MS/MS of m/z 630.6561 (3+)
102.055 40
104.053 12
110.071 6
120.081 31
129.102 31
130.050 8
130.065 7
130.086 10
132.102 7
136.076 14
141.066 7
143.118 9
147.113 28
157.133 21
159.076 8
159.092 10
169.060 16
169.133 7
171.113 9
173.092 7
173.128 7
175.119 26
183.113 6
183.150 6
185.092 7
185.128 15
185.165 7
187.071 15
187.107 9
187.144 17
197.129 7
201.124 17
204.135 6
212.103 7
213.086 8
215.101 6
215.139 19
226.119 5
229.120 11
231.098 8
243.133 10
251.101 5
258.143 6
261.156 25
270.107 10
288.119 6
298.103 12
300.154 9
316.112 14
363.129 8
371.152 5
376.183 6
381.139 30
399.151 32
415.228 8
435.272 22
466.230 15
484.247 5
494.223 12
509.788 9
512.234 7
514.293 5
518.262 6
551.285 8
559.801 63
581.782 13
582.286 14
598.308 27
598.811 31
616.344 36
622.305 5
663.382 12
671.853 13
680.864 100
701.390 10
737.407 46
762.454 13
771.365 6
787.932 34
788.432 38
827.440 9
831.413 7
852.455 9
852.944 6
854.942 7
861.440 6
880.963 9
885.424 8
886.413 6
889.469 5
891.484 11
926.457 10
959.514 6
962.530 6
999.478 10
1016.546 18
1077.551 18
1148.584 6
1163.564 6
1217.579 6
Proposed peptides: {"EGETIEIPSREVDIFR": "confident, 99%"}
Modified residues: none; Elemental formula: C82H132N22O29; Precursor mass error: -3.5 ppm; Explained intensity: 41%; Neutral mass: 1888.946 Da
Assigned peaks: 680.864 y11++; 559.801 y9++; 737.407 y12++; 102.055 a1; 788.432 y13++ isotope; 616.344 y10++; 787.932 y13++; 399.151 b4-H2O; 120.081 imm F; 175.119 y1; 435.272 y3; 169.060 b2-H2O; 187.071 b2; 316.112 b3; 298.103 b3-H2O; 852.455 y14++; 880.963 y15++; 159.076 a2; 551.285 y9-NH3++; 512.234 b5-H2O; 288.119 a3

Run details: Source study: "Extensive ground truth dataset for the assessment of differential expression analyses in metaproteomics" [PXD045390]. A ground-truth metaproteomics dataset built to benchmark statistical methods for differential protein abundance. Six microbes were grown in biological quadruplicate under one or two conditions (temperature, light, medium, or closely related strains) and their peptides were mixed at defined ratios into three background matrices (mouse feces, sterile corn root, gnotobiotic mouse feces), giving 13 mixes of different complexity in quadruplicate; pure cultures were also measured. Peptides were generated by digestion with trypsin. Spectra were recorded on Orbitrap Exploris 480 using HCD fragmentation.